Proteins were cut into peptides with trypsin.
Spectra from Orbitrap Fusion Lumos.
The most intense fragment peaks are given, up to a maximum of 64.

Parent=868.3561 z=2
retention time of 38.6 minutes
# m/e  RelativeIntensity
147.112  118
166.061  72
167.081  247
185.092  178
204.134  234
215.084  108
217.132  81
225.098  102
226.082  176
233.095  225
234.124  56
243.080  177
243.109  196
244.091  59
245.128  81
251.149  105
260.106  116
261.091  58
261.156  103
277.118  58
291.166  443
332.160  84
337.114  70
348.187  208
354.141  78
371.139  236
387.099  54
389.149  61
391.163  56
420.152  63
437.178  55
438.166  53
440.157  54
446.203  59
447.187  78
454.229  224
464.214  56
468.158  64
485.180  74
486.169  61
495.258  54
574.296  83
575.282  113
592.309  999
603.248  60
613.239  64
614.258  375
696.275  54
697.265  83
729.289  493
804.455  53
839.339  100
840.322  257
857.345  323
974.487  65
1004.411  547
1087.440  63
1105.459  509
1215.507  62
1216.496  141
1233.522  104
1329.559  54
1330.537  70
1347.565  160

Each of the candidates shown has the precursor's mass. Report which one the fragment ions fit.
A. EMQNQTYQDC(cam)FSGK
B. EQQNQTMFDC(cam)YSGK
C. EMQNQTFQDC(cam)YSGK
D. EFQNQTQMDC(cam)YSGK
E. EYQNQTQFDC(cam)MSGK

C
Matching b and y ions: 9 for A, 6 for B, 13 for C, 7 for D and 4 for E.

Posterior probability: 99%
Peak labels: y8 (1004.411), y9 (1105.459), y6 (729.289), y3 (291.166), y5 (614.258), y7 (857.345), y7-NH3 (840.322), b3-H2O (371.139), y2 (204.134), a2 (233.095), y4 (454.229), QN internal (243.109), b2-H2O (243.080), y11 (1347.565), y10-NH3 (1216.496), y1 (147.112), MQ internal (260.106), y10 (1233.522), y7-H2O (839.339), b4-H2O (485.180), y11-NH3 (1330.537), C(cam)YSG internal (468.158), b5-H2O (613.239), y9-H2O (1087.440), y10-H2O (1215.507), b4-NH3 (486.169), b3 (389.149), QD internal (244.091), b2 (261.091), FQD internal (391.163), y11-H2O (1329.559)